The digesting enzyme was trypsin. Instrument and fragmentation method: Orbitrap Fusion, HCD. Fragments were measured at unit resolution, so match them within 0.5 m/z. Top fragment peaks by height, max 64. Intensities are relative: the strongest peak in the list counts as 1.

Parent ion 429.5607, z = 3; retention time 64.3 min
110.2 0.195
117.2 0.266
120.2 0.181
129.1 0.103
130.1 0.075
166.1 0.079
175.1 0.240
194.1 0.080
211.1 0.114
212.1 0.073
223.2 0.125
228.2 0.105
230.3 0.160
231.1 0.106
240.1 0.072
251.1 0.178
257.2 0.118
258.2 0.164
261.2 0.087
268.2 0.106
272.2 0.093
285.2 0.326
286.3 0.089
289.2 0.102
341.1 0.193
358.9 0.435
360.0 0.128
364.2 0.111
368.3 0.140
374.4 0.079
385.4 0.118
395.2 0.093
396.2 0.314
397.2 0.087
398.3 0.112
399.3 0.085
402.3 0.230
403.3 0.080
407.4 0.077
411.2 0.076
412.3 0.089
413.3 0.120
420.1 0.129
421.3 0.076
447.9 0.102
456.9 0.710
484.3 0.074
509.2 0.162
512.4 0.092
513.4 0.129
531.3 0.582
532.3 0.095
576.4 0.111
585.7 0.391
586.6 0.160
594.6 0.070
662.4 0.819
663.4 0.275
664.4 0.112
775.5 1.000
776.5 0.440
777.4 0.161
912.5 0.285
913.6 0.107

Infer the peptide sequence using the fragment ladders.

With a charge of 3+, the precursor at m/z 429.5607 amounts to 1285.660 Da as a neutral molecule.

Starting from water plus a proton (19.018), the y series reads from the C-terminus:
y1 175.1: +156.1 = R
y2 289.2: +114.1 = N
y3 402.3: +113.1 = L/I
y4 531.3: +129.0 = E
y5 662.4: +131.1 = M
y6 775.5: +113.1 = L/I
y7 912.5: +137.0 = H
End of the y ladder to MH+: 374.2 = an unassigned stretch

We read the b series from the N-terminus, starting from a proton (1.007):
b2 228.2: +227.2 = perhaps A + R, or K/Q + V, or L/I + N (order unknown)
b4 512.4: +284.2 = perhaps F + H, or H + M(+15.99), or K/Q + R (order unknown)

Given the precursor mass, the b ion at 228.2 and the y ion at 912.5 break bonds that are 147.0 apart: F

What the steps support is <gap 227.2>FHLMELNR; they leave the rest open. Mass does not tell L from I, so L stands for either.

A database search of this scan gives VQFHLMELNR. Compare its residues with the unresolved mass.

The gap of 227.2 is VQ, calculated 227.127.
Peptide mass: 1285.660 Da (calculated).

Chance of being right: 99%
Labelled peaks:
ion	m/z
y6	775.5
y5	662.4
y7++	456.9
y4	531.3
y6 M+1	776.5
y7	912.5
y5 M+1	663.4
y1	175.1
y3	402.3
imm H	110.2
imm F	120.2
b2-NH3	211.1
y7 M+1	913.6
b2	228.2
y2	289.2
y4 M+1	532.3
y2-NH3	272.2
b4	512.4
y3 M+1	403.3
a4	484.3
y9++	594.6